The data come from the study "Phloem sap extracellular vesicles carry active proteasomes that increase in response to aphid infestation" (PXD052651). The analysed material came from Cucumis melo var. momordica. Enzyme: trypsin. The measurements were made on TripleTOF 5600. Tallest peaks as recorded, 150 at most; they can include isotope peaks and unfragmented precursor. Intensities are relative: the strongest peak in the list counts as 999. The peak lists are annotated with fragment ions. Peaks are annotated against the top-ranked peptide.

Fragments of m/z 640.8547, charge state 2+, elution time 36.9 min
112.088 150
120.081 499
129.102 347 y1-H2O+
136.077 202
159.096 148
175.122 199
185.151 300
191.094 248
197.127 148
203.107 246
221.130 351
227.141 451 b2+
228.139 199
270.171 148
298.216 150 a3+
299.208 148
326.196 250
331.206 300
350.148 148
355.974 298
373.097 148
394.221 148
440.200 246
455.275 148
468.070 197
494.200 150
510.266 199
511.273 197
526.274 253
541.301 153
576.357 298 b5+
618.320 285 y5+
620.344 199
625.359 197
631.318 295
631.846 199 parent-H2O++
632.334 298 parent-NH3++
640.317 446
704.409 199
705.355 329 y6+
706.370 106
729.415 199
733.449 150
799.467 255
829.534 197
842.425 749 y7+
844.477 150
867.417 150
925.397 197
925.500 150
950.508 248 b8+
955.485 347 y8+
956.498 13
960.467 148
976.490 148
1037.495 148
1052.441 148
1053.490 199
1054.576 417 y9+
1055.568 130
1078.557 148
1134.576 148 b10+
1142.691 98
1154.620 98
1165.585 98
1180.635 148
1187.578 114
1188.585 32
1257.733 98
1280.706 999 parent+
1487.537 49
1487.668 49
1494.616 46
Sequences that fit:
1) [+42.0106]-ALVLHSWTPSK: firm, 99%
Molecular formula: C60H93N15O16; Theoretical neutral mass: 1279.6925 Da; Mass error: +1.9 ppm; Cleavages seen: 7 of 10; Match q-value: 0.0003; Taxon: Cucumis melo; Precursor neutral mass: 1279.695 Da; Order not shown by the fragments: A1-L2, W7-T8, P9-S10